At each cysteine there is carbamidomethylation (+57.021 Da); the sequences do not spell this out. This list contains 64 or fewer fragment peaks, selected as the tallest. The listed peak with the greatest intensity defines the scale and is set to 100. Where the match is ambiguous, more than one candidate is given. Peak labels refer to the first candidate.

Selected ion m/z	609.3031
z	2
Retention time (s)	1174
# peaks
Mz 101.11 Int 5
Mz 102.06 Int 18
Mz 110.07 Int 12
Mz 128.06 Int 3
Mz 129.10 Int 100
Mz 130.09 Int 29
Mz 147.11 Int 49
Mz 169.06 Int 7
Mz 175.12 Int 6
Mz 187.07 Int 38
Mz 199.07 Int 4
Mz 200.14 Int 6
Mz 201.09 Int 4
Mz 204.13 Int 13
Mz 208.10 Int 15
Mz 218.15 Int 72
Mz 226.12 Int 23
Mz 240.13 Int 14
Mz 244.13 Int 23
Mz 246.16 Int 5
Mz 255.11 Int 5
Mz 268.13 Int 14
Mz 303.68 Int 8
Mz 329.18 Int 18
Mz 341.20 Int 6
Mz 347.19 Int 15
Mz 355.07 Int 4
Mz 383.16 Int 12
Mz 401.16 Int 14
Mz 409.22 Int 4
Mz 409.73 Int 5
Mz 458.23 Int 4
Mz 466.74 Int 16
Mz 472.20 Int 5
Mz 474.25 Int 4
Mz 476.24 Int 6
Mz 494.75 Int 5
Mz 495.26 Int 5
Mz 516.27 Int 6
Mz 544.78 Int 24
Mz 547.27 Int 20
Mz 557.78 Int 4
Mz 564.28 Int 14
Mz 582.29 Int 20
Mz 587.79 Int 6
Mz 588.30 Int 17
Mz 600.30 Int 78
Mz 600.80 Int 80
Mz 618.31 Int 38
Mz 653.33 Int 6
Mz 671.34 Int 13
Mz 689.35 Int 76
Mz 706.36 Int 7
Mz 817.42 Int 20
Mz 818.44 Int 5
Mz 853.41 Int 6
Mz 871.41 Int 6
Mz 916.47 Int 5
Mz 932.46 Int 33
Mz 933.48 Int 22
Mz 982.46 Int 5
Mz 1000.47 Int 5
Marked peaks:
147.11 → y1 +K
218.15 → y2 +A
347.19 → y3 +E
476.24 → y4 +E
547.27 → y5 +A
618.31 → y6 +A
689.35 → y7 +A
409.22 → y8 2+ +K
932.46 → y9 +D
466.74 → y9 2+
516.27 → y10 2+ +V
544.78 → y11 2+ +G
187.07 → b2 +EG
401.16 → b4 +VD
600.30 → b6 +KA
671.34 → b7 +A
871.41 → b9 +AE
1000.47 → b10 +E
129.10 → y1-H2O
130.09 → y1-NH3
200.14 → y2-H2O
329.18 → y3-H2O
458.23 → y4-H2O
169.06 → b2-H2O
268.13 → b3-H2O
383.16 → b4-H2O
582.29 → b6-H2O
653.33 → b7-H2O
853.41 → b9-H2O
102.06 → a1
600.80 → p-NH3 2+
201.09 → internal AE
244.13 → internal DK
101.11 → imm K
Leading candidate: EGVDKAAAEEAK
Estimated probability: 0.99
Chemical formula: C50H84N14O21
Calculated mass: 1216.5935 Da
Error: -1.6 ppm
Share of listed intensity explained: 78%
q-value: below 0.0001
Residues the ladder does not order: none

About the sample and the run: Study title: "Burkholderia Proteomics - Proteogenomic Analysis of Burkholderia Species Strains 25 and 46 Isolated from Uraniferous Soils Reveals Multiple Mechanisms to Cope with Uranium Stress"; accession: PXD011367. The sample was taken from Burkholderia sp. H5.7(2011). The sample: strain: SRS-46; genome: SAMN08567954; material: cells; treatment: uranyl nitrate; dose: 1000 µM uranium; time: 1 day; medium: 4 M medium with 0.04% yeast extract. Digested with trypsin. Instrument | Q Exactive.